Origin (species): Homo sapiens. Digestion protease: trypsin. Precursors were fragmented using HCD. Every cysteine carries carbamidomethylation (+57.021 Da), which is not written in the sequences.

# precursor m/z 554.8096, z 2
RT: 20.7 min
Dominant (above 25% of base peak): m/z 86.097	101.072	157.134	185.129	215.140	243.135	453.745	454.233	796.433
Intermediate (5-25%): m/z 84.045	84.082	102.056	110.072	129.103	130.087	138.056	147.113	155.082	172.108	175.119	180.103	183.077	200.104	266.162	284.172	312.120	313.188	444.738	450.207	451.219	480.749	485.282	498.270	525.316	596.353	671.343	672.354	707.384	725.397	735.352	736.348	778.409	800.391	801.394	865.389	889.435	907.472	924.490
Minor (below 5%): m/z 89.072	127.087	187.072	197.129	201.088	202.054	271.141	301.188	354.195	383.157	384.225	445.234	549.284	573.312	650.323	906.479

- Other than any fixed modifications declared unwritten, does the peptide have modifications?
  No reportable modification.

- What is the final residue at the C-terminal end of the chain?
  It is lysine (K).

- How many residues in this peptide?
  A total of 11 residues.

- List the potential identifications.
  LAQAEAAGLHK, probability 99%

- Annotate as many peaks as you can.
  imm. L/I	86.097
imm. Q	101.072
y8	796.433
a2	157.134
y9-H2O++	453.745
y9-NH3++	454.233
b2	185.129
y6	596.353
y2	284.172
y1	147.113
imm. K-NH3	84.082
y1-H2O	129.103
y7	725.397
int. AQ	200.104
imm. H	110.072
imm. E-H2O	84.045
b3	313.188
y5	525.316
imm. E	102.056
y1-NH3	130.087
int. AE-H2O	183.077
y9-NH3	907.472
y2-H2O	266.162
y9	924.490
y7-H2O	707.384
y10++	498.270
int. AQ-CO	172.108
int. AE	201.088
b4	384.225
int. AQA	271.141
y7-H2O++	354.195
y9-H2O	906.479

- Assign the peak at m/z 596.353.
  It is y6 at m/z 596.353: the last 6 residues (AAGLHK), charge 1+.

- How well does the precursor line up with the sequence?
  The expected m/z is 554.8091, making the error +0.9 ppm.

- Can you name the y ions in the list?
  y1, y2, y5, y6, y7, y8, y9 and y10.

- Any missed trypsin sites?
  There are none.